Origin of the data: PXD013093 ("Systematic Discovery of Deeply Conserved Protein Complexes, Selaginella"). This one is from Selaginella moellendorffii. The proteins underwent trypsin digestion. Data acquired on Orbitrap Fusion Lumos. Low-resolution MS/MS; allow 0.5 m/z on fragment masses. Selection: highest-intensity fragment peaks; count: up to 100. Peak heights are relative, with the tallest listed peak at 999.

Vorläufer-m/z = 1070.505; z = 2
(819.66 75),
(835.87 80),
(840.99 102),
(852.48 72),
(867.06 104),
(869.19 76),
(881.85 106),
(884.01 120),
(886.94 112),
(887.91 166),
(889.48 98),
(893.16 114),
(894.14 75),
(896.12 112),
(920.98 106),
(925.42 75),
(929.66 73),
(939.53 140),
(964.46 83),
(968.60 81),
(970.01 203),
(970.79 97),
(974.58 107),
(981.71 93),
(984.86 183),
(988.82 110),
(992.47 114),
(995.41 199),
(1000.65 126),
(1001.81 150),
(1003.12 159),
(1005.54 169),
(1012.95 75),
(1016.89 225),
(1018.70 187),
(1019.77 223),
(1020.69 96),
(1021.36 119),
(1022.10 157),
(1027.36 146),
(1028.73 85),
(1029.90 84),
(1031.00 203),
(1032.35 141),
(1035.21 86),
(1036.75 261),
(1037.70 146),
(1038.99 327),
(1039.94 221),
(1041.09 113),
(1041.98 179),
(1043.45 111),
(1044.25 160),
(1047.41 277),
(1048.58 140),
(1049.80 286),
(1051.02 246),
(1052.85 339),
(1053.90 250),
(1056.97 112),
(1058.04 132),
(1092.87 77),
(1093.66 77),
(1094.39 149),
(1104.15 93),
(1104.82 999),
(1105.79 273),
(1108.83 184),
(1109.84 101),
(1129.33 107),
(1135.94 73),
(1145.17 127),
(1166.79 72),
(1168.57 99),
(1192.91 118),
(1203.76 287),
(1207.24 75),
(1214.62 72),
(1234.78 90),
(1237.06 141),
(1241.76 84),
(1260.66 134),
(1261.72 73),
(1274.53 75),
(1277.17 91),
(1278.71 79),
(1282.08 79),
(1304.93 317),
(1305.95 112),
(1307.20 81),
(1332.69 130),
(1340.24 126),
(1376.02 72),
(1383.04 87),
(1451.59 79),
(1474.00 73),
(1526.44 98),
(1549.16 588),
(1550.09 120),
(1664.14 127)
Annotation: 819.66 is b8-NH3 | 1018.70 is b10-H2O | 1019.77 is b10-NH3 | 1020.69 is b10-NH3 iso1 | 1036.75 is b10 | 1037.70 is b10 iso1 | 1093.66 is b11 | 1104.82 is y10 | 1105.79 is y10 iso1 | 1203.76 is y11 | 1304.93 is y12 | 1305.95 is y12 iso1 | 1549.16 is y14 | 1550.09 is y14 iso1 | 1664.14 is y15
Peptide: SNTSSDPFTVGDEEDVSLLK (fairly confident)
Modified residues: none | Intensity explained: 27% | Cleavages seen: 6 of 19 | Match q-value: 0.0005 | Taxon: Selaginella moellendorffii | Measured neutral mass: 2138.995 Da